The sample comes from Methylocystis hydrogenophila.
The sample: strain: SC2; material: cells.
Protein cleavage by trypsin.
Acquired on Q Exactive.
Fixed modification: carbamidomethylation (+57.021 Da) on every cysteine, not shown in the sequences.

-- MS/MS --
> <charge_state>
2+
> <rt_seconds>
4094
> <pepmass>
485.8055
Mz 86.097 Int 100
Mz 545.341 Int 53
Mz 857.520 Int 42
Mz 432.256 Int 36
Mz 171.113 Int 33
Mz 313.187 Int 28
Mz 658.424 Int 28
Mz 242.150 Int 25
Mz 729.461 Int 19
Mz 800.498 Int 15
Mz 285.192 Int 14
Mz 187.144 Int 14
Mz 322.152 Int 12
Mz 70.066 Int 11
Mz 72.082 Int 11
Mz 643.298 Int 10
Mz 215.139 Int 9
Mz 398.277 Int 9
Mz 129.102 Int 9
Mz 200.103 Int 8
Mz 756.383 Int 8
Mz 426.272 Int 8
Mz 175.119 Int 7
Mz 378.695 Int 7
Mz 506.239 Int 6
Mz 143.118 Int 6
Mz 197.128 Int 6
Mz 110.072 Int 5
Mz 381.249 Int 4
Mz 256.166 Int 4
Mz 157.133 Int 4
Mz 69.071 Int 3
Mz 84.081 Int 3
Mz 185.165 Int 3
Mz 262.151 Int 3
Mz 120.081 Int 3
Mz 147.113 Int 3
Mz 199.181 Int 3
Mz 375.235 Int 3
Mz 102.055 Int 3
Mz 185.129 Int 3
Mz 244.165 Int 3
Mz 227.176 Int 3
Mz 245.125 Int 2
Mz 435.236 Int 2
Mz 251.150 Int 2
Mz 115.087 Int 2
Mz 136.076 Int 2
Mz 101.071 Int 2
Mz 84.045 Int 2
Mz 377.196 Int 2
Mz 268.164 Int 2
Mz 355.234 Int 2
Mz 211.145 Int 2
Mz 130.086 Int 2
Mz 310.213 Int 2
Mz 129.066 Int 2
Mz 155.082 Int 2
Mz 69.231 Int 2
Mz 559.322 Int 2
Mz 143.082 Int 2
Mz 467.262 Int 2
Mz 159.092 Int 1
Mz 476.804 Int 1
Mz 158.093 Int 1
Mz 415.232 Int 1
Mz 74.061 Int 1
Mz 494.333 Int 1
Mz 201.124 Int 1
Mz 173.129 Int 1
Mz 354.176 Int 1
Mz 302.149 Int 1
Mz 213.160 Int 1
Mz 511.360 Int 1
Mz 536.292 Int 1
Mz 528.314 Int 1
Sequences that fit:
1) IGAAILGLSR (0.99)
PTMs: none; Calculated monoisotopic mass: 969.5971 Da; Precursor error: -0.7 ppm; Explained intensity: 74%; Bond coverage: 9 of 9
Matched peaks:
86.097 → imm. L/I
545.341 → y5
857.520 → y9
432.256 → y4
171.113 → b2
313.187 → b4
658.424 → y6
242.150 → b3
729.461 → y7
800.498 → y8
285.192 → a4
398.277 → a5
200.103 → int. GAA
426.272 → b5
175.119 → y1
143.118 → a2
256.166 → int. AAI
157.133 → int. AI-28
262.151 → y2
199.181 → int. IL-28
375.235 → y3
185.129 → int. AI
227.176 → int. IL
245.125 → y2-17
115.087 → int. AA-28
101.071 → int. GA-28
355.234 → int. AILG
129.066 → int. GA
143.082 → int. AA
476.804 → p-18(2+)
158.093 → y1-17
415.232 → y4-17
201.124 → int. LS
173.129 → int. LS-28
528.314 → y5-17